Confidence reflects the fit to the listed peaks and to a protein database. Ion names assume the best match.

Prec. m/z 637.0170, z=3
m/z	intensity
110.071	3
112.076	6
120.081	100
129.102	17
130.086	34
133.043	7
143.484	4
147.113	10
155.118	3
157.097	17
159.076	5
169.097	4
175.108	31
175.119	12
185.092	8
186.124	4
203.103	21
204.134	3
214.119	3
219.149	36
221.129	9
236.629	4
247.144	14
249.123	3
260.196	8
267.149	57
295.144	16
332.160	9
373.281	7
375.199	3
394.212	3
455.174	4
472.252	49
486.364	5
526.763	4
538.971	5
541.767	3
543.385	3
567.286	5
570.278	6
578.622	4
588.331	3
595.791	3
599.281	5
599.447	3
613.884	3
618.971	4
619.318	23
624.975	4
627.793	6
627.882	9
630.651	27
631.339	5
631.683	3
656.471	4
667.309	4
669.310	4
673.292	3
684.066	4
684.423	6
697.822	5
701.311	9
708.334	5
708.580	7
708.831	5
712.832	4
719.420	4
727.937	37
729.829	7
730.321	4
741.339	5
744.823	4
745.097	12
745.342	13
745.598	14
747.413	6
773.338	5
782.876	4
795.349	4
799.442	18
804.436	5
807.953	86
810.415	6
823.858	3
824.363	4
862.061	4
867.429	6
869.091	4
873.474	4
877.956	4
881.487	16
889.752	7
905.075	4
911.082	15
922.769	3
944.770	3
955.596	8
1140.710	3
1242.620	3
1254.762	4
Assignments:
y1 +K 147.113
y2 +I 260.196
y3 +L 373.281
y4 +L 486.364
y5 +L 599.447
y8 +NNQ 955.596
y9 +K[Carbamidomethyl] 1140.710
y10 +N 1254.762
y10(2+) 627.882
y11(2+) +I 684.423
y12(2+) +S 727.937
y13(2+) +C[Carbamidomethyl] 807.953
y13(3+) 538.971
y14(2+) +F 881.487
b2 +FF 295.144
b3 +C[Carbamidomethyl] 455.174
y1-H2O 129.102
y1-NH3 130.086
y12-NH3(2+) 719.420
y13-NH3(2+) 799.442
a2 267.149
p-NH3(3+) 631.339
F immonium 120.081
C(cam) immonium 133.043
First choice: FFC[Carbamidomethyl]SINK[Carbamidomethyl]NNQLLLIK 0.90
Precursor mass error: +0.0 ppm | Share of listed intensity explained: 45% | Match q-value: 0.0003 | Observed mass: 1908.029 Da

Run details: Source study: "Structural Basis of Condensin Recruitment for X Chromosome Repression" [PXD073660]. The sample derives from Caenorhabditis elegans. Recombinant proteins cross-linked with 0.5 mM BS3, cross-linked bands excised from SDS-PAGE, in-gel trypsin digest; Vanquish Neo with 50 cm µPAC Neo column, 60 min gradient; Orbitrap Ascend DDA, stepped HCD. The sample: treatment: BS3 cross-linking; dose: 0.5 mM BS3; extract: in-gel trypsin digest of cross-linked bands. Proteins were proteolysed with trypsin. The instrument in this experiment was Orbitrap Ascend.